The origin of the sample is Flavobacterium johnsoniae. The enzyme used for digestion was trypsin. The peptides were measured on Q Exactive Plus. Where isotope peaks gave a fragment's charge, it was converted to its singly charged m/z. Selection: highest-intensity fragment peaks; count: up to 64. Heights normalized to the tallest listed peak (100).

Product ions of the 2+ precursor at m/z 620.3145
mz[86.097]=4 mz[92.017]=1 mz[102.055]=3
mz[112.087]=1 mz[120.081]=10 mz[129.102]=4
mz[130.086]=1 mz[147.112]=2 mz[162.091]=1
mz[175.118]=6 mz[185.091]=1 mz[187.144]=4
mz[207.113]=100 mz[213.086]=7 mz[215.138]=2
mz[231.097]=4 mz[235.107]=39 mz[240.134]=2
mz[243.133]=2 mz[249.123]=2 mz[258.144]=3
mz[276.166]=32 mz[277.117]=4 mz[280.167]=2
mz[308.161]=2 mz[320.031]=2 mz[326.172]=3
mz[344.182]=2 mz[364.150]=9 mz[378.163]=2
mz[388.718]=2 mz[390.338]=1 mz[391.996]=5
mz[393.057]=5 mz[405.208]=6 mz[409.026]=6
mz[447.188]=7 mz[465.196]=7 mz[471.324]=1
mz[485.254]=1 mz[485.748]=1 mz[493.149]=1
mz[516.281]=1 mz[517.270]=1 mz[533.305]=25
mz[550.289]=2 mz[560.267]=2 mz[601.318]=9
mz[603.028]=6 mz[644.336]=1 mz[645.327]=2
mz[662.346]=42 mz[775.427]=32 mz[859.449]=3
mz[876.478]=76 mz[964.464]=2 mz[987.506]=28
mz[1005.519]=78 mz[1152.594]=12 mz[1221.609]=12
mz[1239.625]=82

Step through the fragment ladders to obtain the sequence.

Precursor at m/z 620.3145 and 2+, hence neutral mass 1238.614 Da.

y ions, from the C-terminus, starting at water plus a proton (19.018):
y1 175.118: +156.100 = R
y2 276.166: +101.048 = T
y3 405.208: +129.042 = E
y4 533.305: +128.097 = K
y5 662.346: +129.041 = E
y6 775.427: +113.081 = L/I
y7 876.478: +101.051 = T
y8 1005.519: +129.041 = E
y9 1152.594: +147.075 = F
Whole peptide (MH+) minus the last y ion: 87.03 = S

Starting from a proton (1.007), the b series reads from the N-terminus:
b2 235.107: +234.100 = perhaps A + Y, or F + S, or H + P (order unknown)
b3 364.150: +129.043 = E
b4 465.196: +101.046 = T
b ion 964.464: +499.268 = a gap that this step does not resolve
Whole peptide (MH+, less water) minus the last b ion: 257.15 = perhaps E + K, or R + T (order unknown)

The sequence assigned to this spectrum is SFETLEKETR, and its computed mass is 1238.614 Da. The mass differences alone cannot distinguish L from I.

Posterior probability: 0.99
Matched peaks: 175.12 y1 | 276.17 y2 | 405.21 y3 | 533.31 y4 | 662.35 y5 | 775.43 y6 | 876.48 y7 | 1005.52 y8 | 1152.59 y9 | 235.11 b2 | 364.15 b3 | 465.20 b4 | 964.46 b8 | 516.28 y4-NH3 | 644.34 y5-H2O | 859.45 y7-NH3 | 987.51 y8-H2O | 447.19 b4-H2O | 560.27 b5-H2O | 207.11 a2 | 1239.63 p | 187.14 int(TL-CO) | 213.09 int(ET-H2O) | 215.14 int(TL) | 231.10 int(ET) | 240.13 int(EK-H2O) | 243.13 int(LE) | 249.12 int(FE-CO) | 258.14 int(EK) | 277.12 int(FE) | 326.17 int(ETL-H2O) | 344.18 int(ETL) | 378.16 int(FET) | 86.10 Imm-L/I | 102.06 Imm-E | 112.09 Imm-R-NH3 | 120.08 Imm-F